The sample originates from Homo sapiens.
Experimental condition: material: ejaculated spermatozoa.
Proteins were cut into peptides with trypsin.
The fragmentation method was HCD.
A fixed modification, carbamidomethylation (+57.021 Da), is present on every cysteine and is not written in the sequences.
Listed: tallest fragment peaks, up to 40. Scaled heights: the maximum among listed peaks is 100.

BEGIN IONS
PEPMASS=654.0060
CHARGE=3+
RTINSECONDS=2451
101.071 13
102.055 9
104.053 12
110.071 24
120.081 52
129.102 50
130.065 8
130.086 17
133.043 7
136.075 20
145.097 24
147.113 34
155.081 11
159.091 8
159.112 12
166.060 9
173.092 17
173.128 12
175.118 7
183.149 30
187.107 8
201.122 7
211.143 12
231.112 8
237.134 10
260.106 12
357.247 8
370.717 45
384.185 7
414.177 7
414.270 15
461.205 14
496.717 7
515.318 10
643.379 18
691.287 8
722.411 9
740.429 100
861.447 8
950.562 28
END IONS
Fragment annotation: y1 at 147.113, y3 at 357.247, y4 at 414.270, y5 at 515.318, y7 at 643.379, y8 at 740.429, y8²⁺ at 370.717, y10 at 950.562, b2 at 173.092, b7 at 691.287, y1-H2O at 129.102, y1-NH3 at 130.086, y8-H2O at 722.411, b2-H2O at 155.081, b5-H2O at 414.177, a2 at 145.097, internal PI-CO at 183.149, internal PI at 211.143, internal MQ at 260.106, internal PGATG at 384.185, Imm-Q at 101.071, Imm-M at 104.053, Imm-F at 120.081
Interpretation: TAGAMMQFTAPIPGATGPIK (0.90)
Calculated mass: 1958.9958 Da | Intensity explained: 75% | From protein: Testis-expressed basic protein 1 (TSBP1, Q5SRN2) | Residues: 132-151 | Measured neutral mass: 1958.996 Da | Residues whose order the peaks leave open: T1-A2, G3-Q7, F8-A10, P11-I12, G14-A15, P18-I19